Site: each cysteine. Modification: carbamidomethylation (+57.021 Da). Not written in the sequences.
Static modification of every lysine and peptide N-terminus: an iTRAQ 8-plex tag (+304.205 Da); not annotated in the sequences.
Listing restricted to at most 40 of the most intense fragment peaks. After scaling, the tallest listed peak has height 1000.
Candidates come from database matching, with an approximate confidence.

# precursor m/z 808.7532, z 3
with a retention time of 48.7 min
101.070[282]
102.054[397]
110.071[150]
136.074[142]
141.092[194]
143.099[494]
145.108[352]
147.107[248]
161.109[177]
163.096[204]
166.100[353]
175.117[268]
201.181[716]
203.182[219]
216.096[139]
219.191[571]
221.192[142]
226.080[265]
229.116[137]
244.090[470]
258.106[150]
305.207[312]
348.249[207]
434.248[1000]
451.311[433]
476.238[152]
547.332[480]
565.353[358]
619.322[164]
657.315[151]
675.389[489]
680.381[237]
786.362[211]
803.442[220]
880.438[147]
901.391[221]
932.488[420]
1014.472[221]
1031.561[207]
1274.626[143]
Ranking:
1) EIQQEVNEIDDQNNK 99%
Mods: only the fixed ones; Formula: C87[13C]14H166N28[15N]2O38; Theoretical neutral mass: 2423.2390 Da; Error: -0.5 ppm; Source protein: Glucosidase 2 subunit beta (GCS2beta, Q9VJD1); Position in protein: 407-421; Protein's organism: Drosophila melanogaster; Measured neutral mass: 2423.238 Da
Fragment annotation: 451.31 -> y1; 565.35 -> y2; 434.25 -> b1; 547.33 -> b2; 675.39 -> b3; 803.44 -> b4; 932.49 -> b5; 1031.56 -> b6; 1274.63 -> b8; 101.07 -> immonium Q; 102.05 -> immonium E; 305.21 -> whole tag

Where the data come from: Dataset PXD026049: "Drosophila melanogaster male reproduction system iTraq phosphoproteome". Material from Drosophila melanogaster was analysed. Sample details: material: male reproductive system (testis, accessory gland, ejaculatory duct, ejaculatory bulb); extract: TiO2 phosphopeptide enrichment; mixed conditions: Wolbachia wMel-infected and uninfected males, 3 replicates each. Cleavage enzyme: trypsin. For these measurements the instrument was Q Exactive HF and fragmentation was done by HCD.